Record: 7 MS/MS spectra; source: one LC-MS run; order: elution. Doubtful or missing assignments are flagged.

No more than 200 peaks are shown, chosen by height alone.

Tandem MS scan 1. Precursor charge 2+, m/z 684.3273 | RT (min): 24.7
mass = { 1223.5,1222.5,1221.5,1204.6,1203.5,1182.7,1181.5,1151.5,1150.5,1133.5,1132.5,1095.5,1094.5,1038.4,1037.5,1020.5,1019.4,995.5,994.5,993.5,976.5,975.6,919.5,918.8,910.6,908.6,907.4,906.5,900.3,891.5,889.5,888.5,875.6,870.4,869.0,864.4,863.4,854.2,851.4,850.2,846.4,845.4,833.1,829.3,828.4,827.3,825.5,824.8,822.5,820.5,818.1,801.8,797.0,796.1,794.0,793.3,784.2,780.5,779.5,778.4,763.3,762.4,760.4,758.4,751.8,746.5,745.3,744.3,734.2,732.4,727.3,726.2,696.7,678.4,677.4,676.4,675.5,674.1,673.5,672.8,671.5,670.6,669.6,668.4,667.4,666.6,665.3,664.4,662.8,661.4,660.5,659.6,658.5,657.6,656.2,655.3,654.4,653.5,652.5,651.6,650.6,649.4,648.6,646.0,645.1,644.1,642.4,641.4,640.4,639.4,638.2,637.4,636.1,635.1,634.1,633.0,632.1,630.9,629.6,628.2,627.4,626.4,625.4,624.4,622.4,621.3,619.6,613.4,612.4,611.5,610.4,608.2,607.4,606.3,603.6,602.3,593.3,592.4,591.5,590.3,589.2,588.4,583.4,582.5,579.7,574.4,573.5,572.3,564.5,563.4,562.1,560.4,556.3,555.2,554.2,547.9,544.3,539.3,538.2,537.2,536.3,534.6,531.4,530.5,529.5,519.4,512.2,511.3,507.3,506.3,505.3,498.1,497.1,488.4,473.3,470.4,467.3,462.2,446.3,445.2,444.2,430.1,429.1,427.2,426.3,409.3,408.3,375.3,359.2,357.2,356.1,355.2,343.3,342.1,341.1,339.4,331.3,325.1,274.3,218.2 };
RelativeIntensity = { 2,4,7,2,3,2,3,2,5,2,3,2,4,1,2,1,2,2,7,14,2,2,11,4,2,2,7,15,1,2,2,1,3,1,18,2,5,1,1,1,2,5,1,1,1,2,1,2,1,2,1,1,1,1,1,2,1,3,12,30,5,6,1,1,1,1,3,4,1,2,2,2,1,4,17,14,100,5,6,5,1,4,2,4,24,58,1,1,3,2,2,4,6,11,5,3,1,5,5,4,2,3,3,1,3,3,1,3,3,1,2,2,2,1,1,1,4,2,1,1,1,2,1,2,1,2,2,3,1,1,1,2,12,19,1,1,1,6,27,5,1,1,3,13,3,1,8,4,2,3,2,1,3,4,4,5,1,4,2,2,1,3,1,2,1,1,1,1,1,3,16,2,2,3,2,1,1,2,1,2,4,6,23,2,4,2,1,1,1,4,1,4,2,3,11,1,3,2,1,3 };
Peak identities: [(218.2, "y2 +AK"), (331.3, "y3 +L"), (505.3, "y4 +C(pam)"), (606.3, "y5 +T"), (677.4, "y6 +A"), (778.4, "y7 +T"), (906.5, "y8 +Q"), (993.5, "y9 +S"), (1094.5, "y10 +T"), (1181.5, "y11 +S"), (591.5, "y11++"), (462.2, "b5"), (590.3, "b6 +Q"), (762.4, "b8 +TA"), (863.4, "b9 +T"), (1037.5, "b10 +C(pam)"), (1150.5, "b11 +L"), (1221.5, "b12 +A"), (976.5, "y9-NH3"), (582.5, "y11-H2O++"), (357.2, "b4-H2O"), (444.2, "b5-H2O"), (572.3, "b6-H2O"), (744.3, "b8-H2O"), (845.4, "b9-H2O"), (1019.4, "b10-H2O"), (1132.5, "b11-H2O"), (1203.5, "b12-H2O"), (675.5, "prec-H2O++"), (506.3, "y4 isotope"), (678.4, "y6 isotope"), (779.5, "y7 isotope"), (864.4, "b9 isotope"), (907.4, "y8 isotope"), (994.5, "y9 isotope"), (1020.5, "b10-H2O isotope"), (1038.4, "b10 isotope"), (1095.5, "y10 isotope"), (1151.5, "b11 isotope"), (1182.7, "y11 isotope"), (1204.6, "b12-H2O isotope"), (1222.5, "b12 isotope")]
Match: GESTSQTATC(pam)LAK [90%]
Monoisotopic mass: 1366.6398 Da
Error: +0.1 ppm
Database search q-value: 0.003
Species: Magallana gigas
Order not shown by the fragments: G1-E2

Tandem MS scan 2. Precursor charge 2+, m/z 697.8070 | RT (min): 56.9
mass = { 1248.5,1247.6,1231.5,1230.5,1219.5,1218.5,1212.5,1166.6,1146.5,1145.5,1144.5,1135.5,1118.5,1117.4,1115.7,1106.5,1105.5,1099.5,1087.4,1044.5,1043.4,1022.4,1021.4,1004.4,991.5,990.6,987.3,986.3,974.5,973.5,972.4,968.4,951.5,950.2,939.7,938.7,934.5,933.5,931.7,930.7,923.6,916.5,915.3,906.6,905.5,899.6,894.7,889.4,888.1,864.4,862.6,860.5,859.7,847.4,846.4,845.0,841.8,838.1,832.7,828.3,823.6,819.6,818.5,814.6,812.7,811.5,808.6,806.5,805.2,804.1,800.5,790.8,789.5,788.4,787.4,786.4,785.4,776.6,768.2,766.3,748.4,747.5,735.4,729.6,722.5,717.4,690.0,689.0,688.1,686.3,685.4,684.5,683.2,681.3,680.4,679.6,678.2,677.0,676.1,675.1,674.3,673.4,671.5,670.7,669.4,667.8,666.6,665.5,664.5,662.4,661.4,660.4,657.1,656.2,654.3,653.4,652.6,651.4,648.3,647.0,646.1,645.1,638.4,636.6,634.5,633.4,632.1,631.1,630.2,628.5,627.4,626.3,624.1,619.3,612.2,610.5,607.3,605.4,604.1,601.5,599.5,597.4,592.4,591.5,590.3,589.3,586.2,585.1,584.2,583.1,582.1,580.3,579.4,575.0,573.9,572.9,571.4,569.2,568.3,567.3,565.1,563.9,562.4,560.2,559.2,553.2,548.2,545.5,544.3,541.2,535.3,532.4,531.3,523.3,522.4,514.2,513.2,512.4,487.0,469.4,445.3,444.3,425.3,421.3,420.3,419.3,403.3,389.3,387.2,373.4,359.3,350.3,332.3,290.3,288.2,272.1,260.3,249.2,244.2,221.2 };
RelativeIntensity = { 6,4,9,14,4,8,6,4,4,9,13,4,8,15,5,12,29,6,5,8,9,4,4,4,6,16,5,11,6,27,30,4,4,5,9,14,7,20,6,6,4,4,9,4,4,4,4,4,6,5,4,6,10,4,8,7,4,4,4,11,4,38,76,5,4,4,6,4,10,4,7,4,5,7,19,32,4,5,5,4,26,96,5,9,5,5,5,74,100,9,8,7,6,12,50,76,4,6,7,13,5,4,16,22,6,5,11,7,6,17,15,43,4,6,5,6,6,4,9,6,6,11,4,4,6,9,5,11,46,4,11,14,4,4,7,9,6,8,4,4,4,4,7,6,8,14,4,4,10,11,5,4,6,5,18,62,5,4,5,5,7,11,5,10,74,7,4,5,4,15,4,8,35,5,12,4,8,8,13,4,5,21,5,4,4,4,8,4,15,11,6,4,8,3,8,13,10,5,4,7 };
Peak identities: [(260.3, "y2 +LK"), (373.4, "y3 +L"), (444.3, "y4 +A"), (531.3, "y5 +S"), (660.4, "y6 +E"), (747.5, "y7 +S"), (818.5, "y8 +A"), (933.5, "y9 +D"), (990.6, "y10 +G"), (1105.5, "y11 +N(deam)"), (633.4, "y12++ +C(cam)"), (648.3, "b6"), (1022.4, "b10"), (1135.5, "b11 +L"), (272.1, "b2-H2O"), (387.2, "b3-H2O"), (559.2, "b5-H2O"), (630.2, "b6-H2O"), (1117.4, "b11-H2O"), (1230.5, "b12-H2O"), (445.3, "y4 isotope"), (532.4, "y5 isotope"), (631.1, "b6-H2O isotope"), (661.4, "y6 isotope"), (748.4, "y7 isotope"), (819.6, "y8 isotope"), (934.5, "y9 isotope"), (991.5, "y10 isotope"), (1106.5, "y11 isotope"), (1118.5, "b11-H2O isotope")]
Match: EC(cam)N(deam)GDASESALLK [99%]
Monoisotopic mass: 1393.6031 Da
Error: -2.6 ppm
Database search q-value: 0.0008
Order not shown by the fragments: L12-K13

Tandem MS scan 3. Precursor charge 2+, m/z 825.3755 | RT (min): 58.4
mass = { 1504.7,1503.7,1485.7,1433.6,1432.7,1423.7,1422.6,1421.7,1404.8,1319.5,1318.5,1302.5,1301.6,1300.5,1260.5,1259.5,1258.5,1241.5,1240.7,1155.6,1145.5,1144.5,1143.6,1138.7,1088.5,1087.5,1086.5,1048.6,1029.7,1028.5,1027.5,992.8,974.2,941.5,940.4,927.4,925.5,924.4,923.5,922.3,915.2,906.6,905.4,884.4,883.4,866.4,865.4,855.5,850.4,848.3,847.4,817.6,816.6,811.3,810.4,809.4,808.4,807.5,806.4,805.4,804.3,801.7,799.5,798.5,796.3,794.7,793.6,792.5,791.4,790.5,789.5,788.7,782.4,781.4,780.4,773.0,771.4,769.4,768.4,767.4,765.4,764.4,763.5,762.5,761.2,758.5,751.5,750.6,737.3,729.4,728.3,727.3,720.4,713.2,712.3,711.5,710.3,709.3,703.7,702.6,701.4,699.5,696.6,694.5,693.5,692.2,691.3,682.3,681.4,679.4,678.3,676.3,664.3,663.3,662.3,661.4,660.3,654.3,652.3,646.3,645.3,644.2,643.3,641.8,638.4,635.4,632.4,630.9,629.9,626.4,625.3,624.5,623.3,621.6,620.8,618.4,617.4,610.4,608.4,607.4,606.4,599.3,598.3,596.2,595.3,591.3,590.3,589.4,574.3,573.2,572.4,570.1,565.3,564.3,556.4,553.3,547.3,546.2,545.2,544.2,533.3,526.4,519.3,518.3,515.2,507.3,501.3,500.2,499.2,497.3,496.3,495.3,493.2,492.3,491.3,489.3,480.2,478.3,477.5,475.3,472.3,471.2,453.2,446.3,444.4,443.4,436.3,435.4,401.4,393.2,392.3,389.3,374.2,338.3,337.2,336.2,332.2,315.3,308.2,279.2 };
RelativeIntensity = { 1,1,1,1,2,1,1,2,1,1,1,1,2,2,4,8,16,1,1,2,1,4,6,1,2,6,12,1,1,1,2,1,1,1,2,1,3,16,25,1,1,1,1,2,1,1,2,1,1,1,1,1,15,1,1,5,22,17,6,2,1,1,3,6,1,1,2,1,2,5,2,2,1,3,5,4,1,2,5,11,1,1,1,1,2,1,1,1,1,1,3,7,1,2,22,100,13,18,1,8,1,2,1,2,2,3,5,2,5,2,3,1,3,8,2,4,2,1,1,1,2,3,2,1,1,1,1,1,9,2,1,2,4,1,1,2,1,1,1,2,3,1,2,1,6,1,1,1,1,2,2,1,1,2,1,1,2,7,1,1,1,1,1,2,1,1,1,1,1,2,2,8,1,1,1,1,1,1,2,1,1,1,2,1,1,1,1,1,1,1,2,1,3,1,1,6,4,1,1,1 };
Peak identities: [(332.2, "y3 +NAK"), (495.3, "y4 +Y"), (623.3, "y5 +Q"), (767.4, "y7 +GS"), (923.5, "y9 +VG"), (1086.5, "y10 +Y"), (1143.6, "y11 +G"), (1258.5, "y12 +N(deam)"), (629.9, "y12++"), (711.5, "y13++ +Y"), (392.3, "b3 +EVY"), (564.3, "b5 +N(deam)G"), (727.3, "b6 +Y"), (1432.7, "b13"), (606.4, "y5-NH3"), (806.4, "y8-H2O"), (374.2, "b3-H2O"), (546.2, "b5-H2O"), (709.3, "b6-H2O"), (808.4, "b7-H2O"), (865.4, "b8-H2O"), (798.5, "a7"), (710.3, "y6 or b6-NH3"), (816.6, "prec-H2O++"), (393.2, "b3 isotope"), (496.3, "y4 isotope"), (624.5, "y5 isotope"), (728.3, "b6 isotope"), (768.4, "y7 isotope"), (866.4, "b8-H2O isotope"), (924.4, "y9 isotope"), (1087.5, "y10 isotope"), (1144.5, "y11 isotope"), (1259.5, "y12 isotope"), (1433.6, "b13 isotope")]
Match: EVYN(deam)GYVGGSQYNAK [99%]
Monoisotopic mass: 1648.7369 Da
Error: -0.3 ppm
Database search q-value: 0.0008
Species: Magallana gigas
Order not shown by the fragments: E1-V2, V7-G8, G9-S10, A14-K15

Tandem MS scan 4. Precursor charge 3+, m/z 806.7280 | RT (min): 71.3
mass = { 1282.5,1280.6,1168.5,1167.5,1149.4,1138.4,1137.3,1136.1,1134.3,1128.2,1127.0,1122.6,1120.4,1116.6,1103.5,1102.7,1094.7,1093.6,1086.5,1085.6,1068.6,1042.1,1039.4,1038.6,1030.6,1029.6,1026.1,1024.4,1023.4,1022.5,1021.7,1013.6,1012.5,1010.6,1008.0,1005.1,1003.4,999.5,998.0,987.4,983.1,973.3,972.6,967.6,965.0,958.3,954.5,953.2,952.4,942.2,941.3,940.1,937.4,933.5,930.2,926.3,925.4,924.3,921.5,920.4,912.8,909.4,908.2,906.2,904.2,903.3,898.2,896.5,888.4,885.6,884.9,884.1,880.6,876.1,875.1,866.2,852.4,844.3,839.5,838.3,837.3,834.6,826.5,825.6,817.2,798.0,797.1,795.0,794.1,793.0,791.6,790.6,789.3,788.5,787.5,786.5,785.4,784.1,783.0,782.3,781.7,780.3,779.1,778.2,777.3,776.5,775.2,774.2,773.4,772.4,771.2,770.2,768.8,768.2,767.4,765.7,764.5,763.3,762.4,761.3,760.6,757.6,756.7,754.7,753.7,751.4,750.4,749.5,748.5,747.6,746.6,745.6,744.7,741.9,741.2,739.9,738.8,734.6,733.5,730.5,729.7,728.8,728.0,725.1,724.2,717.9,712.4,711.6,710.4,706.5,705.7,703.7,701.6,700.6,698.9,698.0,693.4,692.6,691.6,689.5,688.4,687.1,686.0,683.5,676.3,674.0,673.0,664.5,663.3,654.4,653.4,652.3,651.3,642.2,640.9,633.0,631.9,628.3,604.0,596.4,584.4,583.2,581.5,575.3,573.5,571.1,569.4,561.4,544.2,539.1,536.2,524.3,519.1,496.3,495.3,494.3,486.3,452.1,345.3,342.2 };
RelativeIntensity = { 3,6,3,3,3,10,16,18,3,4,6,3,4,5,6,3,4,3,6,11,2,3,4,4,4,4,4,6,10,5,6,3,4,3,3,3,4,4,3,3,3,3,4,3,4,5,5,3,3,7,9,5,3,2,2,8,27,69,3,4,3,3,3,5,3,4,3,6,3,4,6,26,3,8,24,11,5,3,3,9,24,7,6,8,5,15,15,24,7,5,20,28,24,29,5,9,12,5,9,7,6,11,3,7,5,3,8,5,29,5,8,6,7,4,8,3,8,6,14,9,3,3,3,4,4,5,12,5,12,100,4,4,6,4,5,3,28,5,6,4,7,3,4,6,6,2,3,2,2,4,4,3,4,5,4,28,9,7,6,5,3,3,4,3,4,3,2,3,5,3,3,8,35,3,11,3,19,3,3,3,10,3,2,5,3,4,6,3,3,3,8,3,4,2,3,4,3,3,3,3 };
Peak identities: [(536.2, "y4"), (651.3, "y5 +D"), (750.4, "y6 +V"), (837.3, "y7 +S"), (924.3, "y8 +S"), (1023.4, "y9 +V"), (342.2, "b3 +VLE"), (584.4, "b11++"), (640.9, "b12++ +L"), (631.9, "b12-H2O++"), (747.6, "b14++ or y14-NH3++"), (652.3, "y5 isotope"), (751.4, "y6 isotope"), (838.3, "y7 isotope"), (925.4, "y8 isotope"), (1024.4, "y9 isotope")]
Match: VLEPKDEPSATLN(deam)VSSVDC(cam)QTK [50%] or VLEPKDEPSATLNVSSVDC(cam)QTK with an M+1 precursor [25%]

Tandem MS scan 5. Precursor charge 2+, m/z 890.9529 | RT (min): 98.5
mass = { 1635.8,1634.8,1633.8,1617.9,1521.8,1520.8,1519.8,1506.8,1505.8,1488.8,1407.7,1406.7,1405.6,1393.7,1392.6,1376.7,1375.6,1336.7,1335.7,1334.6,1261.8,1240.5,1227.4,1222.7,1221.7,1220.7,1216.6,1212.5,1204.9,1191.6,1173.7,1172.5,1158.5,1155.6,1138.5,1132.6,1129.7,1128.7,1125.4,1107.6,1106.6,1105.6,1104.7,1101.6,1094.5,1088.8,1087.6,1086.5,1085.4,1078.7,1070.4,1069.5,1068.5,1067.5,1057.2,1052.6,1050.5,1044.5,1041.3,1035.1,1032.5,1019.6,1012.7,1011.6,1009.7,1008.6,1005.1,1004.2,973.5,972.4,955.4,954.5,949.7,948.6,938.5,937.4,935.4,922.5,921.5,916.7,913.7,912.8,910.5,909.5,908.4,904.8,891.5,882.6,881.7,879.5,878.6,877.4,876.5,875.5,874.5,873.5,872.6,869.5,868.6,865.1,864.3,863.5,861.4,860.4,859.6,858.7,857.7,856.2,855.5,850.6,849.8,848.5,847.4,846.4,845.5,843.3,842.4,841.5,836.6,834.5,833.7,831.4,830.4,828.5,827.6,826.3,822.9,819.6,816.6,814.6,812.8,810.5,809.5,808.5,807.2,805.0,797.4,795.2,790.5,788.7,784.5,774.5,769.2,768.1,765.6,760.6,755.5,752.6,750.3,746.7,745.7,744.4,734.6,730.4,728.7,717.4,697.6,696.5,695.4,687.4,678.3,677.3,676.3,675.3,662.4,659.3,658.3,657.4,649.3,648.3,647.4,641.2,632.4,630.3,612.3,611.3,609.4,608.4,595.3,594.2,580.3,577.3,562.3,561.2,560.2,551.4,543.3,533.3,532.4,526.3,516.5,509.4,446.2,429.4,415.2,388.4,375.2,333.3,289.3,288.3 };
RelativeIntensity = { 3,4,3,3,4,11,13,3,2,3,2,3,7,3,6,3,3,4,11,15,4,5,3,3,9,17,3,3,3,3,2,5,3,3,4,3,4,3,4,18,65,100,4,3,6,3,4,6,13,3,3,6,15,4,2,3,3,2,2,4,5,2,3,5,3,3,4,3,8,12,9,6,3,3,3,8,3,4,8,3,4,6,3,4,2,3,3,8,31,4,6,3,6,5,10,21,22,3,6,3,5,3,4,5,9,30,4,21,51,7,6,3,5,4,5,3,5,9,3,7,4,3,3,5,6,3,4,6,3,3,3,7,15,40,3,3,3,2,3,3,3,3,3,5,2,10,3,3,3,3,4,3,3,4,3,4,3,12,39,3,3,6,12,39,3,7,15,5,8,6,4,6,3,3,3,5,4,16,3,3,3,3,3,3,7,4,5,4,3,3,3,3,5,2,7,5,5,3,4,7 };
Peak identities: [(388.4, "y3 +LQK"), (551.4, "y4 +Y"), (608.4, "y5 +G"), (695.4, "y6 +S"), (808.5, "y7 +L"), (921.5, "y8 +I"), (1008.6, "y9 +S"), (1105.6, "y10 +P"), (1220.7, "y11 +D"), (1334.6, "y12 +N"), (1519.8, "y14 +NA"), (760.6, "y14++"), (375.2, "b3 +LM(ox)N"), (446.2, "b4 +A"), (560.2, "b5 +N"), (675.3, "b6 +D"), (972.4, "b9 +PSI"), (1085.4, "b10 +L"), (1172.5, "b11 +S"), (1392.6, "b13 +GY"), (1505.8, "b14 +L"), (1633.8, "b15 +Q"), (533.3, "y4-H2O"), (543.3, "b5-NH3"), (657.4, "b6-H2O"), (658.3, "b6-NH3"), (841.5, "b8-H2O"), (955.4, "b9-NH3"), (1068.5, "b10-NH3"), (1155.6, "b11-NH3"), (1375.6, "b13-NH3"), (1488.8, "b14-NH3"), (744.4, "a7"), (881.7, "prec-H2O++"), (561.2, "b5 isotope"), (609.4, "y5 isotope"), (659.3, "b6-NH3 isotope"), (676.3, "b6 isotope"), (696.5, "y6 isotope"), (809.5, "y7 isotope"), (922.5, "y8 isotope"), (973.5, "b9 isotope"), (1009.7, "y9 isotope"), (1069.5, "b10-NH3 isotope"), (1086.5, "b10 isotope"), (1106.6, "y10 isotope"), (1173.7, "b11 isotope"), (1221.7, "y11 isotope"), (1335.7, "y12 isotope"), (1376.7, "b13-NH3 isotope"), (1393.7, "b13 isotope"), (1520.8, "y14 isotope"), (1634.8, "b15 isotope")]
Match: LM(ox)NANDPSILSGYLQK with an M+1 precursor [99%]
Monoisotopic mass: 1778.8873 Da
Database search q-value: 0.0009
Order not shown by the fragments: L1-M2

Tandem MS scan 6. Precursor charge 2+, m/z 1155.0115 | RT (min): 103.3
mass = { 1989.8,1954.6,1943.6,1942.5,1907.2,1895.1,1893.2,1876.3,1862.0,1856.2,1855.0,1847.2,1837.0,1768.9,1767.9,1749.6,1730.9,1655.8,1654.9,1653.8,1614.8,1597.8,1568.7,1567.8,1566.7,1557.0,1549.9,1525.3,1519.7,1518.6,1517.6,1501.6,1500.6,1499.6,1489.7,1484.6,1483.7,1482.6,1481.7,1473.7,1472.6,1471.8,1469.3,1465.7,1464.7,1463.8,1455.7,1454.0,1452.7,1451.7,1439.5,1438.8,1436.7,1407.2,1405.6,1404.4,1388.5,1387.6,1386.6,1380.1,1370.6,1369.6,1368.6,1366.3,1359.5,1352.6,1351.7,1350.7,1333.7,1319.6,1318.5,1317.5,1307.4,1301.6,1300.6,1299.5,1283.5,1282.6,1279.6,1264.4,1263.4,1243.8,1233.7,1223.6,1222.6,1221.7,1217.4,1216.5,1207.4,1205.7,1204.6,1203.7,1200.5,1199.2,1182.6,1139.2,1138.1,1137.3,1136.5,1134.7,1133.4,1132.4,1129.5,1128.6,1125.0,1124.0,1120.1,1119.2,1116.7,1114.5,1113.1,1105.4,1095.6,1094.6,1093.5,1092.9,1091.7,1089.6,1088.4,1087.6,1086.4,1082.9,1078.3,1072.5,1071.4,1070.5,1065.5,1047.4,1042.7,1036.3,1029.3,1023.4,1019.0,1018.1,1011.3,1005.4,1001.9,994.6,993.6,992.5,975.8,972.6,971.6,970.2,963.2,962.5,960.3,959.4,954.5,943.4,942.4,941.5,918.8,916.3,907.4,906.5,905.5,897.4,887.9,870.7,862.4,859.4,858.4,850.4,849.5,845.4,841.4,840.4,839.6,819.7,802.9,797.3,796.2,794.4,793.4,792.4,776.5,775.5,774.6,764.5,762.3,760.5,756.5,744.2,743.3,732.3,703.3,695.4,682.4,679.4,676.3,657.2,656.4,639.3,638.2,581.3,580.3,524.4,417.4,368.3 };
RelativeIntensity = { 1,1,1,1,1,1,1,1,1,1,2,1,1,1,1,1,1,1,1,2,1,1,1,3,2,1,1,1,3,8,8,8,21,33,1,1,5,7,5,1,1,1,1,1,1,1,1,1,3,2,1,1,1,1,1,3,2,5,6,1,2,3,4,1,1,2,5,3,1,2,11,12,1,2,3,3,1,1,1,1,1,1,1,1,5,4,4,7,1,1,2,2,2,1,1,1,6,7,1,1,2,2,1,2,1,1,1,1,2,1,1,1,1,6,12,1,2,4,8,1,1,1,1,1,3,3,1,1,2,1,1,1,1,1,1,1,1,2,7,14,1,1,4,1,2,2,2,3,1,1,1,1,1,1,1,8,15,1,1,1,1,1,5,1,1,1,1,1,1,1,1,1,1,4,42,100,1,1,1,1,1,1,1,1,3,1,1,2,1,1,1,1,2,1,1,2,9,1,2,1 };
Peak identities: [(417.4, "y3 +IER"), (580.3, "y4 +Y"), (695.4, "y5 +D"), (792.4, "y6 +P"), (905.5, "y7 +L"), (992.5, "y8 +S"), (1093.5, "y9 +T"), (1221.7, "y10 +Q"), (1350.7, "y11 +E"), (1451.7, "y12 +T"), (1566.7, "y13 +D"), (1653.8, "y14 +S"), (971.6, "y17++ +SSN"), (743.3, "b6"), (858.4, "b7 +D"), (959.4, "b8 +T"), (1088.4, "b9 +E"), (1216.5, "b10 +Q"), (1317.5, "b11 +T"), (1517.6, "b13 +SL"), (1203.7, "y10-H2O"), (1070.5, "b9-H2O"), (1299.5, "b11-H2O"), (1386.6, "b12-H2O"), (1499.6, "b13-H2O"), (581.3, "y4 isotope"), (744.2, "b6 isotope"), (793.4, "y6 isotope"), (859.4, "b7 isotope"), (906.5, "y7 isotope"), (960.3, "b8 isotope"), (993.6, "y8 isotope"), (1089.6, "b9 isotope"), (1094.6, "y9 isotope"), (1217.4, "b10 isotope"), (1318.5, "b11 isotope"), (1518.6, "b13 isotope"), (1654.9, "y14 isotope")]
Match: (cam)-FYSSNSDTEQTSLPDYIER [70%]

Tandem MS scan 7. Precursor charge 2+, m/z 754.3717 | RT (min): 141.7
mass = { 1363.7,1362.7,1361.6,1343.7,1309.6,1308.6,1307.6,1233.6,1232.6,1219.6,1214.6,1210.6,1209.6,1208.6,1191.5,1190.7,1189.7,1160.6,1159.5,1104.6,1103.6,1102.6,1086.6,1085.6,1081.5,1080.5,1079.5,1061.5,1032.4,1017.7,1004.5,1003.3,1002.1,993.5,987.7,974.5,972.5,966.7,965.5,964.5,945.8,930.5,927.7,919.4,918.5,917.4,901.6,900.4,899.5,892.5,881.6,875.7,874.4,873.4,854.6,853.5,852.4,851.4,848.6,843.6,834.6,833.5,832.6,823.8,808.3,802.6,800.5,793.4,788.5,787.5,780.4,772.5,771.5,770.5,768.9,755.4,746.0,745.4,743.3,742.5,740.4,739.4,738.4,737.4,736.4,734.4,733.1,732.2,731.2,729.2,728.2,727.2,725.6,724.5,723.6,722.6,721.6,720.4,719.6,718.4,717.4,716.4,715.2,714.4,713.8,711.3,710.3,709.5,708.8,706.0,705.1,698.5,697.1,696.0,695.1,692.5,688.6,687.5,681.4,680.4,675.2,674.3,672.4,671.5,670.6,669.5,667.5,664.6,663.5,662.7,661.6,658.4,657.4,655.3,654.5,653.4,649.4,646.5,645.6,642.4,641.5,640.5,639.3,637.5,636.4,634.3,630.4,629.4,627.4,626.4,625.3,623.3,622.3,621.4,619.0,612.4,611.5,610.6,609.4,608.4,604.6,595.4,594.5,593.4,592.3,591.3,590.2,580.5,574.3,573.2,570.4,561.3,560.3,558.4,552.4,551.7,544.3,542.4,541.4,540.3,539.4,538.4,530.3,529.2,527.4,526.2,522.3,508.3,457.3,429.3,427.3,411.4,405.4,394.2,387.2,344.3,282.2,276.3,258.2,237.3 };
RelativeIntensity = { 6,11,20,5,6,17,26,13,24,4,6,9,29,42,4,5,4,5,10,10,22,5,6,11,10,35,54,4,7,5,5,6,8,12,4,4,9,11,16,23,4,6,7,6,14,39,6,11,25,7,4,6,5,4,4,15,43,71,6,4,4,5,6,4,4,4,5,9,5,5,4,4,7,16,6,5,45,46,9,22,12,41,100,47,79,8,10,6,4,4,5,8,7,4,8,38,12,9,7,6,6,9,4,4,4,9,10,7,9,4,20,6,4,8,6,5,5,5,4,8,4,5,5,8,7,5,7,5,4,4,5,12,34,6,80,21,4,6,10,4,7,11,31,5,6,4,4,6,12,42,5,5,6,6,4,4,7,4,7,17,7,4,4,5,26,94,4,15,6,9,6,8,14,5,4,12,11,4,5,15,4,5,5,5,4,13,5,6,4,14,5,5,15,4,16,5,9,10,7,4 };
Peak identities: none
Match: no confident match

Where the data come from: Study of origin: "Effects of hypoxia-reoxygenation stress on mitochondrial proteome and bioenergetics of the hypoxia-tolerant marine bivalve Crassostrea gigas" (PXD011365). Origin (species): Magallana gigas. Recorded for this sample: material: gill mitochondria; extract: phosphoprotein-enriched mitochondrial proteins. enzyme=trypsin. Fragmentation by CID. Fragment tolerance: 0.5 m/z.